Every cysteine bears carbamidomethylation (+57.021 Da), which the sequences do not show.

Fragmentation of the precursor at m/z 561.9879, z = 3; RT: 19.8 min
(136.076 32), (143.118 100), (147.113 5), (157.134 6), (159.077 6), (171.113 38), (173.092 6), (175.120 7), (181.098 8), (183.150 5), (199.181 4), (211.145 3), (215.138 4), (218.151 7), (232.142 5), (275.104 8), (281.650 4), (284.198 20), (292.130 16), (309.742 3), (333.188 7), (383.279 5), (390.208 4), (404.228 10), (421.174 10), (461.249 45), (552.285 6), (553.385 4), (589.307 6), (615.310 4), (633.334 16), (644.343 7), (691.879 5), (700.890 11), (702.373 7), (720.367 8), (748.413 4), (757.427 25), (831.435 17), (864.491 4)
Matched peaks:
m/z 175.120: y1
m/z 232.142: y2
m/z 333.188: y3
m/z 404.228: y4
m/z 461.249: y5
m/z 281.650: y6++
m/z 633.334: y7
m/z 720.367: y8
m/z 644.343: y13++
m/z 700.890: y14++
m/z 757.427: y15++
m/z 171.113: b2
m/z 284.198: b3
m/z 553.385: b5
m/z 691.879: y14-H2O++
m/z 748.413: y15-H2O++
m/z 143.118: a2
m/z 159.077: SA internal
m/z 173.092: AT internal
m/z 183.150: PL-CO internal
m/z 211.145: PL internal
m/z 383.279: LIR internal
Assignment: GILIRPLNSSATGATGR
Reliability: 99%
Alternatives: none
Formula: C71H126N24O23 | Error: -0.5 ppm | Matched intensity: 69%

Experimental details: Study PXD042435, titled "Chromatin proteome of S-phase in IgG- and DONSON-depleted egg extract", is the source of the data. Organism of origin: Xenopus laevis. Sample conditions: material: egg extract replicating chromatin; fraction: band 08. Digestion protease: trypsin. The instrument in this experiment was Orbitrap Fusion Lumos.